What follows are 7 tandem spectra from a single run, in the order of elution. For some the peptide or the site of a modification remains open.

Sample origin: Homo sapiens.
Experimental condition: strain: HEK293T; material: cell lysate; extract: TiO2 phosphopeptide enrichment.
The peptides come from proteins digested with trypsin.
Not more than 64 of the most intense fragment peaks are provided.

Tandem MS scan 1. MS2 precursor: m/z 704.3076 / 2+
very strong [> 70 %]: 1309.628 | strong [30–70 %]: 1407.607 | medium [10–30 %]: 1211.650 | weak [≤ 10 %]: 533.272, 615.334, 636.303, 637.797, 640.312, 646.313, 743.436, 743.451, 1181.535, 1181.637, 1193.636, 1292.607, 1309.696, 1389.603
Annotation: 743.436 y6+; 1407.607 precursor+
Top hit: S[Phospho]SRSS[Phospho]PELTRK (confidence 20%); SSRS[Phospho]S[Phospho]PELTRK (confidence 15%); SS[Phospho]RSS[Phospho]PELTRK (confidence 10%); S[Phospho]SRS[Phospho]SPELTRK (confidence 5%)
The peaks do not settle the modification site.

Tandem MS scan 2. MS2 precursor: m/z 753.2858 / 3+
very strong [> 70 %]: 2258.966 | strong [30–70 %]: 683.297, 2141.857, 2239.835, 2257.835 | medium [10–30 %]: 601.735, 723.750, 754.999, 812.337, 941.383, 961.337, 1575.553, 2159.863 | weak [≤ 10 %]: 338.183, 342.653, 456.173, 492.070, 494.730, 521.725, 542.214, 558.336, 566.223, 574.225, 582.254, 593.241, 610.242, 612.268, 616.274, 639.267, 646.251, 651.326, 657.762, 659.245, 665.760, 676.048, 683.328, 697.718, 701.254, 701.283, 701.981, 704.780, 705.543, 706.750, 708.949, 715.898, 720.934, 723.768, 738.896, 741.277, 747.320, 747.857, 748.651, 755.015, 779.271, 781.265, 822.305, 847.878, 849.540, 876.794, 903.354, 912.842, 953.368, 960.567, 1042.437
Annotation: 338.183 y2+; 582.254 y4+; 683.297 y5+; 812.337 y6+; 941.383 y7+; 1042.437 y8+; 521.725 y8++; 659.245 b11++; 723.750 b12++; 1575.553 b13+; 616.274 b5-NH3+; 456.173 b7-H2O++; 610.242 b11-H3PO4++; 779.271 b13-H2O++; 2257.835 precursor+
Top hit: QKFNDS[Phospho]EGDDTEETEDYR (confidence 90%)
Cleavages seen: 6 of 17 | Stretches of unproven order: Q1-D10, E15-D16, Y17-R18

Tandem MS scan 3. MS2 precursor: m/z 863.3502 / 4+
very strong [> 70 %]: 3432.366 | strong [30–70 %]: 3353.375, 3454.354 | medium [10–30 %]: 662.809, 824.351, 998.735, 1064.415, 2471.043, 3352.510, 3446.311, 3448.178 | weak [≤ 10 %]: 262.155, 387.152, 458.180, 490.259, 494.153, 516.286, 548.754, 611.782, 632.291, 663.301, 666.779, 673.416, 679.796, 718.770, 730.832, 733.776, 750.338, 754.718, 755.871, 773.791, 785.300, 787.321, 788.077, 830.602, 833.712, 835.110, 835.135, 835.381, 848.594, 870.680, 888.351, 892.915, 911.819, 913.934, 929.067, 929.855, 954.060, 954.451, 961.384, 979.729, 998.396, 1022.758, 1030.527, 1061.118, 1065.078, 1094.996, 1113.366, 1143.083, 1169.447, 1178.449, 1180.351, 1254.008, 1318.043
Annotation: 262.155 y2+; 490.259 y4+; 548.754 y9++; 662.809 y11++; 835.381 y14++; 998.396 y26+++; 387.152 b4+; 458.180 b5+; 1169.447 b22-NH3++
Top hit: EGEAAGGDHETES[Phospho]TSDKETDIDDRYGDLDSR (confidence 20%); EGEAAGGDHETESTS[Phospho]DKETDIDDRYGDLDSR (confidence 15%); EGEAAGGDHET[Phospho]ESTSDKETDIDDRYGDLDSR (confidence 15%); EGEAAGGDHETEST[Phospho]SDKETDIDDRYGDLDSR (confidence 10%)
The peaks do not settle the modification site.

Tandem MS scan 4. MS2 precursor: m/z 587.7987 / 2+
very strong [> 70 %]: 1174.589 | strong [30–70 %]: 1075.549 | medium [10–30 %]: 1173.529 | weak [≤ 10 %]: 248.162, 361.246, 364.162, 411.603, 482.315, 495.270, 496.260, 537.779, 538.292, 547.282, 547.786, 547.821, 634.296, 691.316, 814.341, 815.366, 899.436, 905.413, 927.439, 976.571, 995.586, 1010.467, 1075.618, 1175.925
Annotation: 248.162 y2+; 361.246 y3+; 691.316 y5+; 905.413 y7+; 364.162 b5++; 814.341 b6+; 927.439 b7+; 1010.467 b8-H2O+; 1174.589 precursor+
Top hit: IRVDY[Phospho]SITK (confidence 90%)
Cleavages seen: 5 of 8 | Stretches of unproven order: I1-R2, V3-D4, T8-K9

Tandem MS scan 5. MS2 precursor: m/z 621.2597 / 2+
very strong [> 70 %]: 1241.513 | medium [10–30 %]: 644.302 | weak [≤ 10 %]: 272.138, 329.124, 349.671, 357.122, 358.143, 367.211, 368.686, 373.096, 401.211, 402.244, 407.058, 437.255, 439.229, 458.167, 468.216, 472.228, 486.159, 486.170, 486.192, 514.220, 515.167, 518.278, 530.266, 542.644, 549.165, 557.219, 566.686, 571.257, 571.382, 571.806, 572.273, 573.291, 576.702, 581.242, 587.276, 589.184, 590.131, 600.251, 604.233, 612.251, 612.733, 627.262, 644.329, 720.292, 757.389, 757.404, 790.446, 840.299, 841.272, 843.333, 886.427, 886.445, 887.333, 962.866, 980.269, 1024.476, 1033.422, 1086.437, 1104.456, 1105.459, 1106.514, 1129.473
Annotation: 402.244 y3+; 1033.422 y7+; 1104.456 y8+; 272.138 y2-NH3+; 1086.437 y8-H2O+; 572.273 precursor-H3PO4++; 612.251 precursor-H2O++; 612.733 precursor-NH3++; 1241.513 precursor+; 1105.459 y8+ isotope
Top hit: HAY[Phospho]SWDINR (confidence 65%); HAYS[Phospho]WDINR (confidence 20%)
The peaks do not settle the modification site.

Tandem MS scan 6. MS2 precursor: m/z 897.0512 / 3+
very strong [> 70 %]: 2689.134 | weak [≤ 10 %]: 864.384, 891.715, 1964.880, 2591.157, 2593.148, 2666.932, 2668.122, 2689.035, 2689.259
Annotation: 864.384 precursor-H3PO4+++; 2689.134 precursor+
Top hit: TRSWDSSS[Phospho]PVDRPEPEAAS[Phospho]PTTR (confidence 15%); TRS[Phospho]WDSSSPVDRPEPEAAS[Phospho]PTTR (confidence 5%); TRSWDS[Phospho]SSPVDRPEPEAAS[Phospho]PTTR (confidence 5%)
The peaks do not settle the modification site.

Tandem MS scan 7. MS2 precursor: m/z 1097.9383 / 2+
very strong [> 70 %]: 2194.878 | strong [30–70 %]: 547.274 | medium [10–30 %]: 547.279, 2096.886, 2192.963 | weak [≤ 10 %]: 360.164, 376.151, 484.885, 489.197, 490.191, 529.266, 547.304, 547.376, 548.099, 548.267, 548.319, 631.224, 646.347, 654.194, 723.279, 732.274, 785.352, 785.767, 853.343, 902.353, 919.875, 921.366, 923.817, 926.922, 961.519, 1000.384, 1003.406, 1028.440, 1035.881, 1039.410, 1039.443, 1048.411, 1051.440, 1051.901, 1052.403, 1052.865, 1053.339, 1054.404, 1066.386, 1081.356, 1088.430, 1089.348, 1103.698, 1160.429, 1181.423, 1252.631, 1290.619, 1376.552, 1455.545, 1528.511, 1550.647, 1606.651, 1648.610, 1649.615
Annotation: 547.274 y5+; 646.347 y6+; 1376.552 y12+; 360.164 b3+; 489.197 b4+; 1648.610 b14+; 529.266 y5-H2O+; 902.353 b8-H2O+; 1550.647 b14-H3PO4+; 2194.878 precursor+; 1649.615 b14+ isotope
Top hit: MDIETNDTFS[Phospho]DEAVPESSK (confidence 70%); MDIETNDT[Phospho]FSDEAVPESSK (confidence 20%)
The peaks do not settle the modification site.